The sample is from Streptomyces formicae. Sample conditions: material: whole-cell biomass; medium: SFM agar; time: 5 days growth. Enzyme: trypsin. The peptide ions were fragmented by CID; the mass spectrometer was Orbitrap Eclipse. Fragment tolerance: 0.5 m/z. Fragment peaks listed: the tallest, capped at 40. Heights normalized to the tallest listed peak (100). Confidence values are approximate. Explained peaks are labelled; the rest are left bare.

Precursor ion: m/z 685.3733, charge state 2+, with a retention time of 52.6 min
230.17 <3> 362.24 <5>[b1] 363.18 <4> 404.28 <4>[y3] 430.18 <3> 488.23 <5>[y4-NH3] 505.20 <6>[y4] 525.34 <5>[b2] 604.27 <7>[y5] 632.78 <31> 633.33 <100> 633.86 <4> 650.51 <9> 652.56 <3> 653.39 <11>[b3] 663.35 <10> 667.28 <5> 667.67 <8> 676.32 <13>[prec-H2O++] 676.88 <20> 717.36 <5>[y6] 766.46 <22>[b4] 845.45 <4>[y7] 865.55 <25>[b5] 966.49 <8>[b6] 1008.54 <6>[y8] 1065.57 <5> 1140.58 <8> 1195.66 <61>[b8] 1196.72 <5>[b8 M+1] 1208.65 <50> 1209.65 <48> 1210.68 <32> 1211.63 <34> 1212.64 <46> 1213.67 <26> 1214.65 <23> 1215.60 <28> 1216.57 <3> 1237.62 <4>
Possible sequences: {"(+304.21)-GYQIVTNDR": 0.99}
Modifications: a TMTpro tag on the N-terminus; Elemental formula: C53[13C]7H97N15[15N]2O19; Theoretical neutral mass: 1368.7322 Da; Mass error: -0.1 ppm; Intensity explained: 27%; Peptide ends: one end was not made by the enzyme; Residues the ladder does not order: N7-D8